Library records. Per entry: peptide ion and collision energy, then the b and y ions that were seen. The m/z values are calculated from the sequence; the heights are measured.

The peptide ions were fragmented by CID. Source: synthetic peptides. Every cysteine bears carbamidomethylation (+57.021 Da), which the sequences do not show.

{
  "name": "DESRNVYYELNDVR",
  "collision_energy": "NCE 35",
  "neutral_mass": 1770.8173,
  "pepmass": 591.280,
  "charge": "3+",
  "productMz": [578.749,503.257,635.291,616.341,908.447,745.384,454.727,864.385,432.696,514.228,701.321,274.187,749.826,799.360,764.381,536.259,389.214,1156.491,692.312,1027.448,351.164,308.674,1071.510,373.196,175.119,602.253,245.077,488.210,585.793,720.865,301.630,642.815,332.109,195.111,1170.579],
  "rel_int": [100,91,65,60,50,47,43,42,41,38,27,24,24,22,19,18,15,15,14,12,11,8,7,4,3,2,2,2,2,1,1,1,1,1,1],
  "label": ["b9(2+)","y4","b10(2+)","y5","y7","y6","y7(2+)","b7","b7(2+)","b8(2+)","b6","y2","b12(2+)","b13(2+)","y12(2+)","y8(2+)","y3","b9","b11(2+)","b8","b6(2+)","y5(2+)","y8","y6(2+)","y1","b5","b2","b4","y9(2+)","y11(2+)","b5(2+)","y10(2+)","b3","y3(2+)","y9"]
}

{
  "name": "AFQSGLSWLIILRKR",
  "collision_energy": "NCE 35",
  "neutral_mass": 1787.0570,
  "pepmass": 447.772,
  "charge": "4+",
  "productMz": [523.991,481.305,395.592,592.885,456.329,399.787,191.471,549.369,219.113,366.582,434.203,604.309,433.287,491.225,573.014,347.171,343.245,304.555,175.119,721.454,691.341,649.427,266.861,877.420,459.315,286.703,859.017,229.166,230.161,685.483,538.656,990.504,452.294,798.567,152.111],
  "rel_int": [100,30,22,19,19,18,16,15,13,10,5,5,4,4,4,3,3,3,2,2,2,2,1,1,1,1,1,1,1,1,1,1,1,1,1],
  "label": ["y13(3+)","y12(3+)","y9(3+)","y9(2+)","y7(2+)","y6(2+)","y4(3+)","y8(2+)","b2","y8(3+)","b4","b6","y10(3+)","b5","y14(3+)","b3","y5(2+)","y7(3+)","y1","y12(2+)","b7","y10(2+)","y6(3+)","b8","y3","y4(2+)","y14(2+)","y5(3+)","y3(2+)","y5","b14(3+)","b9","y11(3+)","y6","y2(2+)"]
}

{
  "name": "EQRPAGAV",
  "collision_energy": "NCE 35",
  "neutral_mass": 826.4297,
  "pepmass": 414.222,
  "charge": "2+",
  "productMz": [355.683,570.336,246.145,189.123,710.358,118.086,582.299,258.108,639.321,317.182,285.672,349.701,511.262,291.653,698.394,414.210,414.235,256.135,320.164],
  "rel_int": [100,62,48,48,41,26,12,11,10,3,3,2,2,2,1,1,1,1,1],
  "label": ["b7(2+)","y6","y3","y2","b7","y1","b5","b2","b6","y4","y6(2+)","y7(2+)","b4","b5(2+)","y7","b3","y5","b4(2+)","b6(2+)"]
}

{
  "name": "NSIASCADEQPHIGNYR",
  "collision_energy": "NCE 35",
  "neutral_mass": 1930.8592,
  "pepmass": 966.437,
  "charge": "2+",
  "productMz": [856.442,509.247,1113.544,1423.627,984.501,948.373,622.331,1228.571,1310.543,809.357,773.839,1299.608,1076.431,819.330,1546.670,1617.707,759.390,865.899,1459.638,730.323,1757.755,909.415,315.166,452.225,1480.649,1594.691,338.182,386.203,704.303,633.266,879.381,557.275,1173.484,473.235,712.317,740.828,1730.792,614.789,650.307],
  "rel_int": [100,36,31,31,16,15,14,13,11,10,10,10,9,9,8,7,7,6,5,4,3,3,3,3,2,2,2,2,2,1,1,1,1,1,1,1,1,1,1],
  "label": ["y7","y4","y9","b13","y8","b9","y5","y10","b12","y14(2+)","y13(2+)","y11","b10","b8","y13","y14","y6","y15(2+)","y12","y12(2+)","b16","y16(2+)","b3","y3","b14","b15","y2","b4","b7","b6","b16(2+)","y9(2+)","b11","b5","b13(2+)","b14(2+)","y15","y10(2+)","y11(2+)"]
}

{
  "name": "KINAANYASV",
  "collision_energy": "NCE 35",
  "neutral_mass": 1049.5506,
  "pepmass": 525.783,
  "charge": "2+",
  "productMz": [846.447,467.243,205.118,933.479,498.303,612.346,775.410,439.219,423.727,553.262,427.266,624.299,695.336,356.229,809.379,276.155,388.208,242.186,922.463],
  "rel_int": [100,58,40,39,19,19,17,17,16,12,9,7,6,5,5,4,3,2,1],
  "label": ["b8","b9(2+)","y2","b9","b5","b6","b7","y4","b8(2+)","y5","b4","y6","y7","b3","y8","y3","b7(2+)","b2","y9"]
}

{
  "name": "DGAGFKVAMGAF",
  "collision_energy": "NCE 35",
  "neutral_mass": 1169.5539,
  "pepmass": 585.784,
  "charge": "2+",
  "productMz": [503.245,1005.482,877.424,576.278,746.383,723.386,425.185,448.183,927.476,934.445,496.222,675.346,467.726,294.145,595.291,528.271,870.454,166.086,237.123,244.093,499.760,464.241,301.114,362.197,439.215,173.056,998.513,338.177,1055.534],
  "rel_int": [100,77,49,46,35,32,27,23,20,19,14,13,12,11,10,10,9,7,7,6,5,4,4,4,3,1,1,1,1],
  "label": ["b11(2+)","b11","b9","b6","b8","y7","y4","b5","y9","b10","y5","b7","b10(2+)","y3","y6","y11(2+)","y8","y1","y2","b3","y10(2+)","y9(2+)","b4","y7(2+)","b9(2+)","b2","y10","b7(2+)","y11"]
}

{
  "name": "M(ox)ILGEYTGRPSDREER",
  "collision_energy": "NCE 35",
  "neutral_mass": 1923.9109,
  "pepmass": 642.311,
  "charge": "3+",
  "productMz": [832.903,811.386,824.386,776.361,304.162,875.907,295.156,683.329,374.211,746.864,444.712,889.445,261.127,589.305,551.273,747.850,1336.620,601.797,723.338,888.417,560.275,433.204,704.332,1037.508,881.407,519.258,352.670,567.784,431.232,396.186,791.364,1101.540,1044.518,217.106,1134.561,1221.593],
  "rel_int": [100,85,72,69,30,30,21,16,15,12,11,9,9,8,7,6,6,5,4,3,3,3,2,2,2,2,1,1,1,1,1,1,1,1,1,1],
  "label": ["y14(2+)","b14(2+)","b7","y13(2+)","y2","b15(2+)","y4(2+)","y11(2+)","b3","b13(2+)","y7(2+)","y15(2+)","b2","y4","y9(2+)","y12(2+)","b12","y10(2+)","b6","y7","b5","y3","y5","b9","b8","b9(2+)","y5(2+)","b10(2+)","b4","y6(2+)","y6","y9","y8","y3(2+)","b10","b11"]
}

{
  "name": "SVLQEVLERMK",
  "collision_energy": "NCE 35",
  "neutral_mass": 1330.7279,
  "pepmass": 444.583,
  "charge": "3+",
  "productMz": [573.321,187.108,516.779,622.855,300.192,452.750,593.318,388.228,428.250,434.254,338.694,282.152,557.293,527.798,676.381,563.297,217.631,656.361,147.113,904.492,278.153,775.449,769.445,898.488,1054.589],
  "rel_int": [100,6,4,1,1,1,1,1,1,1,1,1,1,1,1,1,1,1,1,1,1,1,1,1,1],
  "label": ["y9(2+)","b2","y8(2+)","y10(2+)","b3","y7(2+)","b10(2+)","y6(2+)","b4","y3","y5(2+)","y4(2+)","b5","b9(2+)","y5","y4","y3(2+)","b6","y1","y7","y2","y6","b7","b8","b9"]
}

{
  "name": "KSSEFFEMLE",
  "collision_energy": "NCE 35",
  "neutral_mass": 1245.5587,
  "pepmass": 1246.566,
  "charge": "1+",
  "productMz": [1099.513,986.429,855.388,726.346,579.277,668.296,1118.471,521.228,815.364,432.209,1031.439,944.407,392.185],
  "rel_int": [100,42,21,10,4,2,1,1,1,1,1,1,1],
  "label": ["b9","b8","b7","b6","b5","y5","y9","y4","y6","b4","y8","y7","y3"]
}

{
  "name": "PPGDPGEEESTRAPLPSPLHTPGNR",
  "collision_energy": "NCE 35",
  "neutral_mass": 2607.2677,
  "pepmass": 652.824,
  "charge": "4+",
  "productMz": [748.045,964.473,367.161,443.236,722.687,859.405,767.363,544.284,681.343,837.746,341.175,689.004,610.659,446.243,538.286,538.634,567.645,891.480,779.321,908.363,805.395,662.294,794.427,626.776,643.354,696.687,678.873,1075.564,978.512,521.235,252.134,755.038,980.006,756.923,915.484,715.694,1073.038,786.388,1033.003,464.214,346.183,807.447,1044.527,265.480,1533.718,1188.648,995.395,1179.078,1323.581,195.113,429.239,1207.588,222.122,1285.701,1096.443,326.842,1252.544,289.162,1160.564],
  "rel_int": [100,65,51,46,43,42,35,34,18,17,13,12,12,12,12,12,12,8,8,5,5,5,5,5,3,3,3,3,2,2,2,2,2,1,1,1,1,1,1,1,1,1,1,1,1,1,1,1,1,1,1,1,1,1,1,1,1,1,1],
  "label": ["y21(3+)","b19(2+)","b4","y4","b21(3+)","b17(2+)","b15(2+)","y5","y6","y24(3+)","y6(2+)","b20(3+)","y17(3+)","y8(2+)","y10(2+)","y15(3+)","y16(3+)","y8","b8","b9","y23(3+)","b13(2+)","y7","b12(2+)","y12(2+)","y19(3+)","y13(2+)","y10","y9","b6","b3","b22(3+)","y18(2+)","y14(2+)","y17(2+)","y20(3+)","y20(2+)","y22(3+)","b20(2+)","b5","y3","y15(2+)","y19(2+)","y7(3+)","b15","y11","b10","y22(2+)","b13","b2","y12(3+)","y23(2+)","y4(2+)","y12","b11","y9(3+)","b12","y2","b23(2+)"]
}

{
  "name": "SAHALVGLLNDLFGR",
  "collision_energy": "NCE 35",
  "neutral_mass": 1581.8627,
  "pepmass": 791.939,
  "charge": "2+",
  "productMz": [1004.552,579.325,1103.621,712.904,834.447,721.363,862.515,1216.705,749.430,480.257,947.531,1287.742,636.346,367.172,1204.668,1351.737,492.293,607.320,296.135,379.209,1091.584,976.557,232.140,1408.758,748.423,552.314,704.883,644.375,1424.801,474.269,676.372,375.219,502.780,546.296],
  "rel_int": [100,52,44,44,31,31,24,23,23,22,17,16,12,11,10,9,8,6,6,5,4,4,2,2,1,1,1,1,1,1,1,1,1,1],
  "label": ["y9","b6","y10","y13(2+)","y7","y6","b9","y11","b8","b5","y8","y12","b7","b4","b12","b13","y4","y5","b3","y3","b11","b10","y2","b14","y14(2+)","y10(2+)","b14(2+)","y12(2+)","y13","y8(2+)","b13(2+)","b8(2+)","y9(2+)","b11(2+)"]
}

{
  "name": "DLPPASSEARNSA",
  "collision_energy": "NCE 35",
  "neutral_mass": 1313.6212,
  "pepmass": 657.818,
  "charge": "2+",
  "productMz": [543.762,613.294,989.465,1086.517,423.224,821.375,734.343,600.304,581.293,518.268,494.261,447.231,1024.506,326.171,229.118,868.405,797.368,647.311,495.236,892.412,411.191,1138.549,291.130,668.325,367.675,324.159,1199.601],
  "rel_int": [100,4,4,2,1,1,1,1,1,1,1,1,1,1,1,1,1,1,1,1,1,1,1,1,1,1,1],
  "label": ["y11(2+)","b12(2+)","y10","y11","b4","y8","y7","y12(2+)","b6","y5","b5","y4","b10","b3","b2","b9","b8","y6","y10(2+)","y9","y8(2+)","b11","y3","b7","y7(2+)","y6(2+)","y12"]
}

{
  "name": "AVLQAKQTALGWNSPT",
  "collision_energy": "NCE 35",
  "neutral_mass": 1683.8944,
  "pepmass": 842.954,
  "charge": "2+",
  "productMz": [1024.615,661.294,734.899,774.378,911.531,1267.716,1468.791,1381.759,1081.636,757.902,739.446,701.360,304.150,1202.616,1273.654,1074.521,418.193,604.273,483.293,611.388,946.463,783.425,691.383,634.362,412.255,1401.712,807.436,541.322,284.197,637.330,456.269,601.812,1514.796,845.415,420.751,840.494],
  "rel_int": [100,45,44,36,35,35,30,20,18,15,11,9,8,7,7,7,7,7,7,6,6,5,4,3,2,2,1,1,1,1,1,1,1,1,1,1],
  "label": ["b10","y6","b14(2+)","y7","b9","b12","b14","b13","b11","y14(2+)","b7","y13(2+)","y3","y11","y12","y10","y4","y5","b5","b6","y9","b15(2+)","b13(2+)","b12(2+)","b4","y13","y15(2+)","b11(2+)","b3","y12(2+)","b9(2+)","y11(2+)","y14","y8","b8(2+)","b8"]
}